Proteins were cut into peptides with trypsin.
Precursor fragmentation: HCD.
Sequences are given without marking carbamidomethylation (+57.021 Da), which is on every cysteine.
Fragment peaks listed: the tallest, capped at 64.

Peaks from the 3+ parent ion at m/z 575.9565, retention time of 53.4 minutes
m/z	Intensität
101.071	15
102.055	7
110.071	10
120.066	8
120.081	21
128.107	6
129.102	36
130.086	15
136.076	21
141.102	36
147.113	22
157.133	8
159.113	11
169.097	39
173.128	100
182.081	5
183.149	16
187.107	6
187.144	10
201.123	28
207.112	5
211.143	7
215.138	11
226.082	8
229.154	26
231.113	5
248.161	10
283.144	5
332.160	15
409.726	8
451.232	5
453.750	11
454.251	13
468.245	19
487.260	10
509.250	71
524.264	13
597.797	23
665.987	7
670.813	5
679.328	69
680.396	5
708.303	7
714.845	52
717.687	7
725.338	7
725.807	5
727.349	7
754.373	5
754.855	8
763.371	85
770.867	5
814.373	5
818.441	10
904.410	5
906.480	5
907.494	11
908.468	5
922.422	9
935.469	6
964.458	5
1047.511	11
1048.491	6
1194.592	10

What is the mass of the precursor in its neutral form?
Computed: 1724.848 Da. Method: (m/z − 1.00728) × 3.

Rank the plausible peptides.
TVPAYFNDSQRQATK (0.99)

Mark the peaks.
{"imm. Q": 101.07, "imm. F": 120.08, "y1-H2O": 129.10, "y1-NH3": 130.09, "imm. Y": 136.08, "internal PA-CO": 141.10, "y1": 147.11, "internal PA": 169.10, "a2": 173.13, "b2": 201.12, "y2": 248.16, "internal PAY": 332.16, "y7²⁺": 409.73, "y13³⁺": 509.25, "y9²⁺": 524.26, "y10²⁺": 597.80, "y11-NH3²⁺": 670.81, "y11²⁺": 679.33, "y12²⁺": 714.85, "y13-H2O²⁺": 754.37, "y13-NH3²⁺": 754.86, "y13²⁺": 763.37, "y7": 818.44, "y9": 1047.51, "y10": 1194.59}